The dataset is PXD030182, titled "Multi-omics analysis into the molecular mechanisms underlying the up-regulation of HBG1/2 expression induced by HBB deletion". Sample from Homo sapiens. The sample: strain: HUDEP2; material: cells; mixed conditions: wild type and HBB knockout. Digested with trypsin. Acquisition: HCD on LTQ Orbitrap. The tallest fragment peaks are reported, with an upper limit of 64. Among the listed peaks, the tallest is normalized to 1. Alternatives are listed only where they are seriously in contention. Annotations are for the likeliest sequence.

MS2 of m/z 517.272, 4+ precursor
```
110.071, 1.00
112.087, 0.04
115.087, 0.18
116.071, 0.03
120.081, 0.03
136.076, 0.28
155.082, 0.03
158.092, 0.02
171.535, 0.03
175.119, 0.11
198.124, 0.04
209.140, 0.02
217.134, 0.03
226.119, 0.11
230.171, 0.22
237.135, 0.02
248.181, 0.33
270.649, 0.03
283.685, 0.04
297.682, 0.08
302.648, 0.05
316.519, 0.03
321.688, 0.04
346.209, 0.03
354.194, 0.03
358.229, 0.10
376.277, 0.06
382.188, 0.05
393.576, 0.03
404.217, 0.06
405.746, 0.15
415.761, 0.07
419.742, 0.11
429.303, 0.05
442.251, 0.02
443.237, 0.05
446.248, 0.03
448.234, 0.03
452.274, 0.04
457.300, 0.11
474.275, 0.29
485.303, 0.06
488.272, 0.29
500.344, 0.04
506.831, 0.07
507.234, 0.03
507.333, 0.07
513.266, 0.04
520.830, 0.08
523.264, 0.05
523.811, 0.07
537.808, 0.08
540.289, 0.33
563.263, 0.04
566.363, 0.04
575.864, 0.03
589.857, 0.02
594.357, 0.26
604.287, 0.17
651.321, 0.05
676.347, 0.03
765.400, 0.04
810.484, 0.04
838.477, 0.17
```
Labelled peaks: 175.119 is y(1) | 507.234 is y(4) | 604.287 is y(5) | 302.648 is y(5)^2 | 358.229 is b(1) | 457.300 is b(2) | 594.357 is b(3) | 297.682 is b(3)^2 | 346.209 is b(4)^2 | 838.477 is b(5) | 419.742 is b(5)^2 | 488.272 is b(6)^2 | 537.808 is b(7)^2 | 158.092 is y(1)-NH3 | 443.237 is y(4)-CH4SO | 540.289 is y(5)-CH4SO | 270.649 is y(5)-CH4SO^2 | 765.400 is y(7)-CH4SO | 429.303 is a(2) | 566.363 is a(3) | 810.484 is a(5) | 155.082 is internal PG | 198.124 is internal PQ-CO | 209.140 is internal VH-CO | 226.119 is internal PQ | 237.135 is internal VH | 382.188 is internal HPF | 110.071 is H immonium | 112.087 is R-NH3 immonium | 120.081 is F immonium | 136.076 is Y immonium | 230.171 is intact tag
Putative peptide: [TMT6plex]-QVHPFHVYPQPGM[Oxidation]QR (confidence 0.99)
Molecular formula: C91[13C]4H141N26[15N]O23S; Matched intensity: 65%; Bonds covered: 10 of 14; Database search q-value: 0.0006; Protein match: BAG family molecular chaperone regulator 3 (BAG3, O95817); Protein positions: 107-121; Protein's organism: Homo sapiens; Measured neutral mass: 2065.059 Da